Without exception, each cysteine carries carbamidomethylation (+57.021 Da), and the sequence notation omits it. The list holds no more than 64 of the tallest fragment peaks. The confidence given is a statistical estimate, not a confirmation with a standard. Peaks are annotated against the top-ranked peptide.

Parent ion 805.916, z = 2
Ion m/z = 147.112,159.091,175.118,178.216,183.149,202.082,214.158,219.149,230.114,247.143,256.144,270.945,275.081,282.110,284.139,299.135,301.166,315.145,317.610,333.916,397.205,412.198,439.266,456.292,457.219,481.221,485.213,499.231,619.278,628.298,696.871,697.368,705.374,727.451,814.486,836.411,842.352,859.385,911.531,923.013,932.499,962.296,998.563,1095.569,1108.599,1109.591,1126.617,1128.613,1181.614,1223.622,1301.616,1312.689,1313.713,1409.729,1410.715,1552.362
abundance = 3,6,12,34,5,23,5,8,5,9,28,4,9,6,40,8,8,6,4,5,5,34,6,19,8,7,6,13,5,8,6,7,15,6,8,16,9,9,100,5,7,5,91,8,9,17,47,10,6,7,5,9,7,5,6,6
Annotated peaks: 175.118 is y1, 456.292 is y4, 727.451 is y7, 814.486 is y8, 911.531 is y9, 998.563 is y10, 1126.617 is y11, 1312.689 is y12, 705.374 is y13(2+), 202.082 is b2, 299.135 is b3, 485.213 is b4, 439.266 is y4-NH3, 1108.599 is y11-H2O, 1109.591 is y11-NH3, 696.871 is y13-NH3(2+), 282.110 is b3-NH3, 457.219 is a4, 256.144 is int. PW-CO, 284.139 is int. PW, 315.145 is int. WQ, 412.198 is int. PWQ, 499.231 is int. PWQS, 159.091 is immonium W, 697.368 is y13-NH3(2+) iso1
Match: SNPWQSPSGTLPALR, probability 0.99
Formula: C71H111N21O22; Intensity explained: 69%; Cleavages seen: 9 of 14; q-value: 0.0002; From protein: Metaxin-1 (MTX1, Q13505); Position in protein: 192-206; Order taken from the database: S1-N2, G9-L11, P12-L14

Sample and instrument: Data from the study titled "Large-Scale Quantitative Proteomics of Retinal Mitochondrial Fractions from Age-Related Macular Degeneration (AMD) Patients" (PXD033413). Sample origin: Homo sapiens. Conditions of this sample: material: retinal pigment epithelium, organelle-enriched fraction; clinical group: early AMD (Minnesota Grading System stage 2). Peptides were produced with trypsin as the protease. Which instrument? Orbitrap Fusion Lumos.